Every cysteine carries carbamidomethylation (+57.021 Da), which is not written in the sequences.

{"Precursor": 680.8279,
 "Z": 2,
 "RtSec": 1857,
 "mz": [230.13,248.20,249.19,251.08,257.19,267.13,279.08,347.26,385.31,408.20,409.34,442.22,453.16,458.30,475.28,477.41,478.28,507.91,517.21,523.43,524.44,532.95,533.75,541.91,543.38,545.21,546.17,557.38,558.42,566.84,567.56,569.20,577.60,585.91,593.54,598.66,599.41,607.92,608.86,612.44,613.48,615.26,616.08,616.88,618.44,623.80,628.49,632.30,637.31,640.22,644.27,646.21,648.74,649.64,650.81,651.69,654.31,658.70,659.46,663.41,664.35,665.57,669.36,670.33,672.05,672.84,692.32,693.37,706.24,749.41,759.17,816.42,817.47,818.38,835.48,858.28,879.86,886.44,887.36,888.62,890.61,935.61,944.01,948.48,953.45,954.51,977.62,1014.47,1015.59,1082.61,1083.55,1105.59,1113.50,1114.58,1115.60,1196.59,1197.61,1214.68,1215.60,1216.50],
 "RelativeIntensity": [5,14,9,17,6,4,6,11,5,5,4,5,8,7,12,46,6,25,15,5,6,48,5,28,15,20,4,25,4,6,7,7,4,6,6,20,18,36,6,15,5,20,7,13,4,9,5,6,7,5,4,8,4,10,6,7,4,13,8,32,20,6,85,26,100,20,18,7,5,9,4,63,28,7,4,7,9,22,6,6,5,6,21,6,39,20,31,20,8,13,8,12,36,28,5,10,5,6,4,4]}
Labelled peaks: 230.13 y(2)-H2O, 248.20 y(2), 251.08 a(2), 279.08 b(2), 347.26 y(3), 408.20 b(3), 458.30 y(4)-NH3, 475.28 y(4), 477.41 y(8)++, 507.91 b(8)++, 517.21 a(4), 532.95 y(9)-H2O++, 541.91 y(9)++, 545.21 b(4), 546.17 b(4) iso1, 557.38 b(9)++, 607.92 b(10)++, 612.44 y(5), 613.48 y(5) iso1, 615.26 y(10)++, 669.36 y(6), 670.33 y(6) iso1, 672.05 precursor-H2O++, 692.32 b(5), 693.37 b(5) iso1, 749.41 b(6), 816.42 y(7), 817.47 y(7) iso1, 886.44 b(7), 887.36 b(7) iso1, 953.45 y(8), 954.51 y(8) iso1, 1014.47 b(8), 1015.59 b(8) iso1, 1082.61 y(9), 1083.55 y(9) iso1, 1113.50 b(9), 1114.58 b(9) iso1, 1196.59 b(10)-H2O, 1214.68 b(10), 1215.60 b(10) iso1
Proposed peptides: {"MFEHFGHQVTK": "99%"}
Modifications: none
Calculated monoisotopic mass: 1359.6394 Da
Intensity explained: 65%
Bond coverage: 10 of 10
Protein match: Pseudouridine synthase (rluB, A0A0H3K887)
Residues: 197-207
Species: Staphylococcus aureus
Precursor neutral mass: 1359.641 Da
Stretches of unproven order: none

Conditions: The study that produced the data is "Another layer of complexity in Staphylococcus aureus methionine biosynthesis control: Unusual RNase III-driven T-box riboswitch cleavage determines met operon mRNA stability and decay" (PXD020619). The sample is from Staphylococcus aureus subsp. aureus str. Newman. Recorded for this sample: strain: Newman; material: cells; medium: chemically defined medium without methionine; treatment: methionine addition after methionine deprivation; dose: 10 mM methionine; time: 240 min after methionine addition; method: Orbitrap Elite, label-free. The digest was prepared with trypsin. Precursors were fragmented using CID. Fragments were measured at unit resolution, so match them within 0.5 m/z.